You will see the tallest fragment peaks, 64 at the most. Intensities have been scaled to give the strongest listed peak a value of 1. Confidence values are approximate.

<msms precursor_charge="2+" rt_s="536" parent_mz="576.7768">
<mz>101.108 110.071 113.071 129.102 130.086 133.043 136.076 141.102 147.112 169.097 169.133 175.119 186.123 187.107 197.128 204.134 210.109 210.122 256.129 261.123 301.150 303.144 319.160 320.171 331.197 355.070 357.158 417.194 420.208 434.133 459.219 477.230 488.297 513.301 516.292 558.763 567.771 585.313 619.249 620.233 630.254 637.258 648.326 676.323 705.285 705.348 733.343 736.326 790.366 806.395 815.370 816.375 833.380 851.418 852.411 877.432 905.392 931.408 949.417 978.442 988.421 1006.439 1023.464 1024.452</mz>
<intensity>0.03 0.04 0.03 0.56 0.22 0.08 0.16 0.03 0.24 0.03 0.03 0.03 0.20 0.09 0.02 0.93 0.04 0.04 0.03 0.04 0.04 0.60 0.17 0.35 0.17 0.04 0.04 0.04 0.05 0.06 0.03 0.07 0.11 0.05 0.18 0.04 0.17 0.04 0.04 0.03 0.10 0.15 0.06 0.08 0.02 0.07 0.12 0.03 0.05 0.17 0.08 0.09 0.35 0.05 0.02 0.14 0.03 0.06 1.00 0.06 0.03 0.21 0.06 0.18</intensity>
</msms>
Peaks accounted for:
147.112,y1
204.134,y2
319.160,y3
420.208,y4
477.230,y5
637.258,y6
736.326,y7
833.380,y8
417.194,y8^2+
320.171,b2
516.292,b4
676.323,b5
733.343,b6
949.417,b8
1006.439,b9
129.102,y1-18
130.086,y1-17
186.123,y2-18
187.107,y2-17
301.150,y3-18
459.219,y5-18
619.249,y6-18
620.233,y6-17
815.370,y8-18
303.144,b2-17
816.375,b7-18
931.408,b8-18
988.421,b9-18
488.297,a4
648.326,a5
705.348,a6
978.442,a9
567.771,p-18^2+
169.133,internal-PV-28
197.128,internal-PV
357.158,internal-PVC[Carbamidomethyl]
434.133,internal-C[Carbamidomethyl]GTD
630.254,internal-PVC[Carbamidomethyl]GTD
101.108,imm(K)
133.043,imm(C(cam))
136.076,imm(Y)
Peptide: YRPVC[Carbamidomethyl]GTDGK
Confidence: 99%
Other candidates: none found
Elemental formula: C48H77N15O16S
Calculated monoisotopic mass: 1151.5393 Da
Intensity explained: 84%
Backbone bonds with an ion: 8 of 9
From protein: Neurogenic locus notch homolog protein 1-like isoform X1 (LOC116305499, A0A6P8IW82)
Precursor neutral mass: 1151.539 Da
Specificity: one end was not made by the enzyme

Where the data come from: The sample was taken from Actinia fragacea. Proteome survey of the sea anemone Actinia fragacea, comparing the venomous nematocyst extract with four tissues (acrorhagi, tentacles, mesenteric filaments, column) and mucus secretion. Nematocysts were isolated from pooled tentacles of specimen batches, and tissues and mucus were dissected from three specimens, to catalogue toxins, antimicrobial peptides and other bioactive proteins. Experimental condition: extract: SDT buffer protein extract, trypsin digest. Proteins were subjected to digestion with trypsin. Tandem mass spectra were obtained on Q Exactive HF.